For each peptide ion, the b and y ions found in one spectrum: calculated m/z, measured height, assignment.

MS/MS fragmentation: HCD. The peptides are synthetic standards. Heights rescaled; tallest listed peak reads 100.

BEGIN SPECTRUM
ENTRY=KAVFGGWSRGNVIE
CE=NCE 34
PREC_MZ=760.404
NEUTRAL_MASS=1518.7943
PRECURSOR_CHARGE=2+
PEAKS
148.0604	15 <y1>
200.1394	37 <b2>
261.1445	20 <y2>
299.2078	56 <b3>
446.2762	27 <b4>
495.2694	2 <b9²⁺>
503.2976	9 <b5>
523.7802	1 <b10²⁺>
531.2773	2 <y5>
560.3191	3 <b6>
580.8016	47 <b11²⁺>
630.3358	51 <b12²⁺>
686.8779	22 <b13²⁺>
687.3784	20 <y6>
746.3984	5 <b7>
774.4105	18 <y7>
833.4304	2 <b8>
960.4897	10 <y8>
989.5316	2 <b9>
1017.5112	28 <y9>
1046.5530	5 <b10>
1074.5327	100 <y10>
1160.5959	6 <b11>
1221.6011	100 <y11>
1259.6643	8 <b12>
1320.6696	35 <y12>
1391.7067	27 <y13>
END SPECTRUM

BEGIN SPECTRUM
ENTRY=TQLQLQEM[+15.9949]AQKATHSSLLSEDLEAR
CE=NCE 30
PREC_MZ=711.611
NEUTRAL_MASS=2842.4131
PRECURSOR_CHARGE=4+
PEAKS
175.1190	6 <y1>
230.1135	100 <b2>
246.1561	15 <y2>
343.1976	18 <b3>
375.1987	5 <y3>
410.1958	2 <y7²⁺>
471.2562	6 <b4>
488.2827	14 <y4>
571.2859	1 <b15³⁺>
584.3402	3 <b5>
600.2966	2 <b16³⁺>
603.3097	14 <y5>
668.3336	2 <y18³⁺>
678.8413	7 <y12²⁺>
693.8559	1 <b12²⁺>
729.3652	5 <y13²⁺>
732.3522	17 <y6>
754.0340	7 <y20³⁺>
764.8837	4 <y14²⁺>
786.0532	5 <b21³⁺>
791.7287	18 <y21³⁺>
819.3843	53 <y7>
828.9312	5 <y15²⁺>
834.4149	14 <y22³⁺>
841.4414	2 <b7>
866.7620	5 <b23³⁺>
872.1096	34 <y23³⁺>
892.9605	2 <y16²⁺>
928.4791	4 <y17²⁺>
932.4683	28 <y8>
956.4833	2 <b17²⁺>
1001.9968	4 <y18²⁺>
1045.5524	8 <y9>
1066.5181	6 <y19²⁺>
1130.5474	4 <y20²⁺>
1132.5845	8 <y10>
1187.0894	5 <y21²⁺>
1187.5725	9 <b10>
1219.6165	8 <y11>
1356.6754	2 <y12>
END SPECTRUM

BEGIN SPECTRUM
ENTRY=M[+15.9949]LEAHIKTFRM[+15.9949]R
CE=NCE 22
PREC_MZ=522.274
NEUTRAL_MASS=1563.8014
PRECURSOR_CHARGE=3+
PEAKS
175.1190	27 <y1>
261.1267	21 <b2>
390.1693	14 <b3>
427.7369	5 <y6²⁺>
484.2789	4 <y7²⁺>
552.8084	17 <y8²⁺>
588.3270	61 <y9²⁺>
652.8483	100 <y10²⁺>
709.3903	19 <y11²⁺>
END SPECTRUM

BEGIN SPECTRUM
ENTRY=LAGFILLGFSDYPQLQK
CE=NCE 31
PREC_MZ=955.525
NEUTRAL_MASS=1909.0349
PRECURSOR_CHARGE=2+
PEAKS
147.1128	19 <y1>
185.1284	22 <b2>
242.1499	46 <b3>
275.1714	12 <y2>
388.2554	24 <y3>
389.2183	72 <b4>
502.3024	70 <b5>
613.3668	100 <y5>
615.3865	41 <b6>
776.4301	44 <y6>
891.4570	18 <y7>
978.4891	41 <y8>
1125.5575	16 <y9>
1182.5790	98 <y10>
1295.6631	46 <y11>
1297.6827	13 <b12>
1408.7471	43 <y12>
END SPECTRUM

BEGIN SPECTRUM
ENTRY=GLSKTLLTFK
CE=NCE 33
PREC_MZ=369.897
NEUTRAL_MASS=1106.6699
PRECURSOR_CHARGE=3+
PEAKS
147.1128	100 <y1>
171.1128	22 <b2>
294.1812	83 <y2>
386.2398	8 <b4>
395.2289	77 <y3>
487.2875	23 <b5>
508.3130	30 <y4>
600.3715	9 <b6>
621.3970	13 <y5>
722.4447	61 <y6>
END SPECTRUM

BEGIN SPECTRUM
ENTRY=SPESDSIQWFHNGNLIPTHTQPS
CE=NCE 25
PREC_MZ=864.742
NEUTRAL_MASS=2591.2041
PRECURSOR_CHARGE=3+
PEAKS
185.0921	34 <b2>
203.1026	93 <y2>
314.1347	38 <b3>
331.1612	7 <y3>
401.1667	12 <b4>
516.1936	21 <b5>
603.2256	7 <b6>
670.3155	8 <y6>
708.3549	16 <y13²⁺>
716.3098	8 <b7>
767.3682	100 <y7>
781.8892	12 <y14²⁺>
800.3448	27 <b14²⁺>
856.8868	41 <b15²⁺>
874.9288	13 <y15²⁺>
880.4523	26 <y8>
913.4288	29 <b16²⁺>
938.9581	23 <y16²⁺>
995.5001	15 <y17²⁺>
1039.0161	27 <y18²⁺>
1096.5297	20 <y19²⁺>
1131.5323	13 <b20²⁺>
1140.0457	45 <y20²⁺>
1164.6007	10 <y11>
1195.5616	39 <b21²⁺>
1204.5669	27 <y21²⁺>
END SPECTRUM